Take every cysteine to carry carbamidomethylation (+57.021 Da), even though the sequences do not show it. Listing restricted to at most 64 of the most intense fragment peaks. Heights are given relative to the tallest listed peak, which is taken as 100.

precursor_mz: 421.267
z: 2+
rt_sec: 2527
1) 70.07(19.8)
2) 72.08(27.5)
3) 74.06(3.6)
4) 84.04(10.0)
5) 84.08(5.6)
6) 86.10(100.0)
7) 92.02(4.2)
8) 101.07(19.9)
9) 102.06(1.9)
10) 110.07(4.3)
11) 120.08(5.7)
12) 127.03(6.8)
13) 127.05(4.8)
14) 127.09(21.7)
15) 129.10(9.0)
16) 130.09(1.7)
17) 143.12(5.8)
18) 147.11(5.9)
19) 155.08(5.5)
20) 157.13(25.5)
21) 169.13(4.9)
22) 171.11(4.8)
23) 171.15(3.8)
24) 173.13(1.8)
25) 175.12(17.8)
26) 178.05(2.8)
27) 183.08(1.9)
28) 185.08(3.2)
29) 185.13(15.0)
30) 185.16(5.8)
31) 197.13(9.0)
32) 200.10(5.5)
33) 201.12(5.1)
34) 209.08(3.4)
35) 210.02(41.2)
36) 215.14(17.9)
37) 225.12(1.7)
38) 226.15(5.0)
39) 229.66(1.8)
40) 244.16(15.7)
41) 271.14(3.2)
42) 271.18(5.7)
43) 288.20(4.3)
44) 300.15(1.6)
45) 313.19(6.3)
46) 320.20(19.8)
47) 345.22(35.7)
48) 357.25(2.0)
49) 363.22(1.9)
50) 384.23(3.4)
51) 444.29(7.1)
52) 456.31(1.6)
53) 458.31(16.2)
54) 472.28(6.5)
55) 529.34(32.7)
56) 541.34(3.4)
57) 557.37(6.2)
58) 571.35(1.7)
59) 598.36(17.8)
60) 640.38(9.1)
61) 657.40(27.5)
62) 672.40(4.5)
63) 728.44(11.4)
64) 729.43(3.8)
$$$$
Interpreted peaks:
84.04: Q-NH3 immonium
86.10: L/I immonium
101.07: Q immonium
143.12: int(LG-CO)
157.13: a_2
171.11: int(LG)
175.12: y_1
185.13: b_2
200.10: int(AQ)
229.66: y_4++
271.14: int(AQA)
271.18: y_2-NH3
288.20: y_2
313.19: b_3
345.22: y_3
458.31: y_4
529.34: y_5
640.38: y_6-NH3
657.40: y_6
728.44: y_7
Sequences that fit:
1) LAQALGLR	75%
2) LAQAIGLR	25%
Precursor neutral mass: 840.519 Da

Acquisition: Sample from Amycolatopsis mediterranei S699. The sample: material: cells. Proteins were cut into peptides with trypsin. Spectra from Q Exactive.